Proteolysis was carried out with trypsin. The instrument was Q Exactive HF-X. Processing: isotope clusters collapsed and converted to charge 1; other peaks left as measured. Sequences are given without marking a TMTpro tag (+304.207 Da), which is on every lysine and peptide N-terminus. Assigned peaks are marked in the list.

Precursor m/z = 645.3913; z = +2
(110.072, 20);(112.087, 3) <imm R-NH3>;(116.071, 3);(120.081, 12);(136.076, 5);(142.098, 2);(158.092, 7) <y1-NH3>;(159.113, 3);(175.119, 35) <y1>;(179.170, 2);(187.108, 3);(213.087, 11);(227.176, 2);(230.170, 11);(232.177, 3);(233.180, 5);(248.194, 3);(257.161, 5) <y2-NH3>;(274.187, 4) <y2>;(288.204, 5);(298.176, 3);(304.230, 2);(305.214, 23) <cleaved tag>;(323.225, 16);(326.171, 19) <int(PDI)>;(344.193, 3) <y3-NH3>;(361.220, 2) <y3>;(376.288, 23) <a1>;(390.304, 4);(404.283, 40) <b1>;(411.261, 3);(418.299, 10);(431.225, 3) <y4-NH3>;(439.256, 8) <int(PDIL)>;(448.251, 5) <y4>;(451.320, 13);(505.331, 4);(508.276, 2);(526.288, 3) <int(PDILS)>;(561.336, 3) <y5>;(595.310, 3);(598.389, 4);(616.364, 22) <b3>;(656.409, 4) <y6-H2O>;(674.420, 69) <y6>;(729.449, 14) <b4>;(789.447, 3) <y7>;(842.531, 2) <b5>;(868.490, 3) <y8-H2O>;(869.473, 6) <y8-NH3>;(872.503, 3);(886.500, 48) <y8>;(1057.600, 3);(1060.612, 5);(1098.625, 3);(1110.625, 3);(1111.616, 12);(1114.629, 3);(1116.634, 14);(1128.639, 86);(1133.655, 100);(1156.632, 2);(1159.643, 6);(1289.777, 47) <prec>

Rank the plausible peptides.
VPDILSSVR 0.99

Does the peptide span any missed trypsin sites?
No missed cleavages.

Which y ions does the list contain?
y1, y2, y3, y4, y5, y6, y7 and y8.

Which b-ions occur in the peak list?
b1, b3, b4 and b5.